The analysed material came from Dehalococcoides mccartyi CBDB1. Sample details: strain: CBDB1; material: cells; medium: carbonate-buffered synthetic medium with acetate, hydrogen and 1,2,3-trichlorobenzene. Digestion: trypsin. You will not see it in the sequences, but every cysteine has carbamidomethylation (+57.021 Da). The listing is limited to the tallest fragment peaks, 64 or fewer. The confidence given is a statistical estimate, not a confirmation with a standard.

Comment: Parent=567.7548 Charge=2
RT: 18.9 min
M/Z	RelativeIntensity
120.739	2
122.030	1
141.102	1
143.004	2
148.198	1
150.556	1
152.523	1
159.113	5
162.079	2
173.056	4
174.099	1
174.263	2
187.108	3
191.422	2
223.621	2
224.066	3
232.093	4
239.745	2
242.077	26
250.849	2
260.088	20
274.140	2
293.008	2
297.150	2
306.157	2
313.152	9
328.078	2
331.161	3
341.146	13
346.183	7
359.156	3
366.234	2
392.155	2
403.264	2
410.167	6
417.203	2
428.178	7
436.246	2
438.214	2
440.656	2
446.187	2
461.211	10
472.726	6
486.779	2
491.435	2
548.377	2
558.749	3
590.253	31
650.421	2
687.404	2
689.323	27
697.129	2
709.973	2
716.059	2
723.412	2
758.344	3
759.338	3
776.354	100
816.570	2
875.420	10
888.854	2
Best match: DGSVSVEDNGR
Assignment confidence: 0.99
Calculated monoisotopic mass: 1133.4949 Da | Precursor mass error: +0.1 ppm | Intensity explained: 77% | Bonds covered: 7 of 10 | Measured neutral mass: 1133.495 Da | Residues whose order the peaks leave open: D1-G2, N9-R11
Assigned peaks:
776.354 y7
590.253 y5
689.323 y6
242.077 b3-H2O
260.088 b3
341.146 b4-H2O
461.211 y4
875.420 y8
346.183 y3
428.178 b5-H2O
472.726 y9-H2O++
159.113 internal SV-CO
173.056 b2
232.093 a3
359.156 b4
331.161 a4
187.108 internal SV
758.344 y7-H2O
558.749 precursor-H2O++
446.187 b5
438.214 y8++
274.140 internal SVS